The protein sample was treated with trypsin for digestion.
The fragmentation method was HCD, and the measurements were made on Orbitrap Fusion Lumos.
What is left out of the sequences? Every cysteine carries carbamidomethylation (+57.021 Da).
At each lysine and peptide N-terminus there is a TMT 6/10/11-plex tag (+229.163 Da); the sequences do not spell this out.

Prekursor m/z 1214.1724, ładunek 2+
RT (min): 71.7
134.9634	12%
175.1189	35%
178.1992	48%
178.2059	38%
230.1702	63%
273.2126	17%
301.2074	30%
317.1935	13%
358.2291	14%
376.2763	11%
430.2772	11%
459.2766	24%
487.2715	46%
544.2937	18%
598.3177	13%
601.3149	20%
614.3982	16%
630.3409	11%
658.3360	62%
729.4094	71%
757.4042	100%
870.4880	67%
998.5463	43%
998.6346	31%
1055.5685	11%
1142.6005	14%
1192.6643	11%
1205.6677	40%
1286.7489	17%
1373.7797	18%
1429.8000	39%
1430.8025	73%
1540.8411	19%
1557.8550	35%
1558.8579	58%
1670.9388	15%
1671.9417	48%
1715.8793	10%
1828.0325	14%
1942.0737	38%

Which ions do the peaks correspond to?
175.1189 → y1
317.1935 → y3
430.2772 → y4
614.3982 → y6
998.6346 → y10
1429.8000 → y15
1557.8550 → y16
1670.9388 → y17
301.2074 → b1
358.2291 → b2
487.2715 → b3
544.2937 → b4
601.3149 → b5
658.3360 → b6
757.4042 → b7
870.4880 → b8
998.5463 → b9
1055.5685 → b10
1142.6005 → b11
1540.8411 → y16-NH3
273.2126 → a1
459.2766 → a3
630.3409 → a6
729.4094 → a7
1205.6677 → precursor-NH3²⁺
230.1702 → tag ion
1558.8579 → y16 isotope

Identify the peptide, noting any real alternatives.
AGEGGGVIQGSASEATLVALLAAR - confident